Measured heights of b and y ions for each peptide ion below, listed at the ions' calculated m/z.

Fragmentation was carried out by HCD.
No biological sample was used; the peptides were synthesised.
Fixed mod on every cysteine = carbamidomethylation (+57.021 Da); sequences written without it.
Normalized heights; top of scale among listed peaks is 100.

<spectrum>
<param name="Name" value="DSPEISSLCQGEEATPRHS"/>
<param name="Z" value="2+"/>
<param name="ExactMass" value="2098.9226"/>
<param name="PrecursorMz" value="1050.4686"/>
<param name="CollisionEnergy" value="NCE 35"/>
<peak_mz>496.263 429.162 983.454 668.347 797.390 243.109 597.310 542.246 926.433 300.119 203.066 629.278</peak_mz>
<h>100.0 66.0 57.0 44.2 37.2 32.6 29.7 14.4 13.6 12.5 9.3 6.0</h>
<ion>"y4" "b4" "y9" "y6" "y7" "y2" "y5" "b5" "y8" "b3" "b2" "b6"</ion>
</spectrum>

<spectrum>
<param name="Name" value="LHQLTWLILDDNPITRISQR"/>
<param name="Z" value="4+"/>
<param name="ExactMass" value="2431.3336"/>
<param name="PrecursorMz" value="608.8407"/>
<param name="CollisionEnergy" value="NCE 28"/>
<peak_mz>714.384 657.842 770.926 892.504 600.328 779.420 542.815 446.756 1005.588 827.468 780.414 503.294 503.298 593.341 476.592 390.210 390.214 514.286 485.793 492.293 379.209 251.150 175.119</peak_mz>
<h>100.0 66.8 49.2 23.5 18.9 18.1 15.9 10.8 8.2 8.0 7.2 5.1 5.1 4.9 4.5 4.1 4.1 3.8 3.6 2.2 1.9 1.6 1.4</h>
<ion>"y12^2" "y11^2" "y13^2" "b7" "y10^2" "b6" "y9^2" "b7^2" "b8" "y14^2" "b13^2" "y4" "b8^2" "b5" "y12^3" "y3" "b6^2" "y13^3" "y8^2" "b4" "b3" "b2" "y1"</ion>
</spectrum>

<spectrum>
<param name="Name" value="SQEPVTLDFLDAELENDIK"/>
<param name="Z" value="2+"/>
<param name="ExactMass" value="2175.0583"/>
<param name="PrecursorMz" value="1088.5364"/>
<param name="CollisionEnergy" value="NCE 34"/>
<peak_mz>216.098 1046.500 1421.679 345.140 931.473 1159.584 489.267 731.393 1306.652 1635.811 618.309 1534.764 260.197 860.436 147.113 541.262 375.224 442.193 1831.932 916.470 755.393 642.309</peak_mz>
<h>100.0 52.9 44.5 43.7 40.9 32.3 29.8 28.7 28.0 27.1 26.8 22.1 21.3 14.1 11.7 10.5 9.3 8.4 8.4 5.0 3.5 2.6</h>
<ion>"b2" "y9" "y12" "b3" "y8" "y10" "y4" "y6" "y11" "y14" "y5" "y13" "y2" "y7" "y1" "b5" "y3" "b4" "y16" "y16^2" "b7" "b6"</ion>
</spectrum>

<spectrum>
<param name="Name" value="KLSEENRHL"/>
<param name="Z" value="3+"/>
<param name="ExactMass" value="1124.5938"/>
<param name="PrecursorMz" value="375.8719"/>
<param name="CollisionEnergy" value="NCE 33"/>
<peak_mz>884.422 668.347 442.715 797.390 539.305 269.161 132.102 499.257 270.156 425.262 399.199 334.677 242.186 701.346</peak_mz>
<h>100.0 71.3 66.5 54.3 44.4 26.9 23.4 17.9 14.5 11.6 11.1 10.6 7.4 5.7</h>
<ion>"y7" "y5" "y7^2" "y6" "y4" "y2" "y1" "y8^2" "y4^2" "y3" "y6^2" "y5^2" "b2" "b6"</ion>
</spectrum>

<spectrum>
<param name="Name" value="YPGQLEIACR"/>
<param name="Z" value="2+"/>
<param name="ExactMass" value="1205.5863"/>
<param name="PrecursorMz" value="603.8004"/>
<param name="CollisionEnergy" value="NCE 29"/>
<peak_mz>522.269 946.477 761.397 648.313 519.271 406.187 1043.530 889.456 261.123 446.203 318.145 175.119 559.287 335.150 872.451 688.330 445.232 801.414 473.742</peak_mz>
<h>100.0 43.2 32.9 29.5 17.9 12.9 9.5 8.9 8.3 7.2 5.0 4.0 2.8 2.6 2.2 1.7 1.4 0.6 0.5</h>
<ion>"y9^2" "y8" "y6" "y5" "y4" "y3" "y9" "y7" "b2" "b4" "b3" "y1" "b5" "y2" "b8" "b6" "y7^2" "b7" "y8^2"</ion>
</spectrum>

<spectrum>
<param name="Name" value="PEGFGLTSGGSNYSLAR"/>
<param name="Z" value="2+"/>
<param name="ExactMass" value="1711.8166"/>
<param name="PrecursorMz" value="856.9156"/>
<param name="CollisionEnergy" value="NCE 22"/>
<peak_mz>1112.533 1011.485 601.298 924.453 743.868 1282.639 702.346 431.193 227.103 284.124 867.432 1486.729 789.378 1225.617 808.389 446.272 175.119 810.410 246.156 488.214 846.399 1429.707 723.378 715.357 609.336 359.240 1267.559 903.421</peak_mz>
<h>100.0 80.4 71.9 58.9 48.7 44.6 35.9 35.4 28.6 24.1 23.3 21.5 17.8 17.1 16.5 16.2 13.7 12.0 10.7 10.1 9.5 6.9 5.3 5.1 4.6 4.2 4.0 4.0</h>
<ion>"y11" "y10" "b6" "y9" "y15^2" "y13" "b7" "b4" "b2" "b3" "y8" "y15" "b8" "y12" "y16^2" "y4" "y1" "y7" "y2" "b5" "b9" "y14" "y6" "y14^2" "y5" "y3" "b13" "b10"</ion>
</spectrum>

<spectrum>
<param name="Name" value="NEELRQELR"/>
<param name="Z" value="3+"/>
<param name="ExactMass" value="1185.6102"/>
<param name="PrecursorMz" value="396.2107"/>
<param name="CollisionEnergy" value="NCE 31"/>
<peak_mz>407.748 472.270 288.203 351.206 536.791 175.119 545.304 417.246 244.093 373.135</peak_mz>
<h>100.0 43.3 43.0 29.4 23.1 19.7 16.3 9.6 2.9 0.6</h>
<ion>"y6^2" "y7^2" "y2" "y5^2" "y8^2" "y1" "y4" "y3" "b2" "b3"</ion>
</spectrum>

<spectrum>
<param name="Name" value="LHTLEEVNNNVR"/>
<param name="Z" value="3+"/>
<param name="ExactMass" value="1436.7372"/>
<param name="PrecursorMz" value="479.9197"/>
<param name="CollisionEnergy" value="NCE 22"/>
<peak_mz>616.316 723.367 502.273 594.325 308.662 822.436 388.230 362.187 411.721 358.196 715.385 465.282 251.150 274.187 175.119 632.320 297.666 352.198 936.479 468.743 844.427 251.640 525.764 422.717 582.786 194.619</peak_mz>
<h>100.0 100.0 42.3 21.7 20.2 19.2 16.6 14.9 10.3 10.2 8.8 8.4 8.1 7.8 7.2 5.6 4.4 3.5 2.7 2.5 2.4 2.2 1.8 1.8 1.8 0.5</h>
<ion>"y5" "b6" "y4" "b5" "y5^2" "b7" "y3" "b6^2" "b7^2" "y6^2" "y6" "b4" "b2" "y2" "y1" "b11^2" "b5^2" "b3" "b8" "b8^2" "y7" "y4^2" "b9^2" "y7^2" "b10^2" "y3^2"</ion>
</spectrum>

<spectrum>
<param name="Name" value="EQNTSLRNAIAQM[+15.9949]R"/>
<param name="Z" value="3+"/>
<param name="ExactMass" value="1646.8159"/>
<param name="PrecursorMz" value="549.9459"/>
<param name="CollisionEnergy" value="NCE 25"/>
<peak_mz>695.865 521.250 588.319 638.843 634.334 544.803 488.261 450.213 258.108 317.671 261.129 507.752 819.414 705.371 175.119 322.154 759.894 1014.496 564.294 372.151 473.199 225.610 353.189 472.233 415.212 410.211 560.231 599.812</peak_mz>
<h>100.0 79.7 68.8 35.7 26.1 24.8 16.8 12.4 10.6 7.1 6.9 4.8 3.9 3.4 2.6 2.5 2.0 1.4 1.4 1.3 1.0 0.9 0.9 0.7 0.6 0.5 0.2 0.2</h>
<ion>"y12^2" "y4" "y10^2" "y11^2" "y5" "y9^2" "y8^2" "y3" "b2" "y5^2" "y4^2" "b9^2" "y7" "y6" "y1" "y2" "y13^2" "b9" "b10^2" "b3" "b4" "y3^2" "y6^2" "b8^2" "b7^2" "y7^2" "b5" "b11^2"</ion>
</spectrum>

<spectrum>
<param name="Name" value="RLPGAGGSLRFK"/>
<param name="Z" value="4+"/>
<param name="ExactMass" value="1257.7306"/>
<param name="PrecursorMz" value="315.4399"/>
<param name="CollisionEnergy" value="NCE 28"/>
<peak_mz>270.192 424.267 382.724 764.441 354.214 650.398 563.366 325.703 450.282 707.420 418.243 147.113 446.754 294.181 282.187 330.522 495.304 892.500</peak_mz>
<h>100.0 74.8 45.2 38.1 25.0 18.1 17.1 16.2 12.8 12.6 11.9 11.3 7.3 6.0 5.2 2.9 2.2 1.4</h>
<ion>"b2" "b4" "y7^2" "y7" "y6^2" "y5" "y4" "y5^2" "y3" "y6" "y8^2" "y1" "y9^2" "y2" "y4^2" "y10^3" "b5" "y9"</ion>
</spectrum>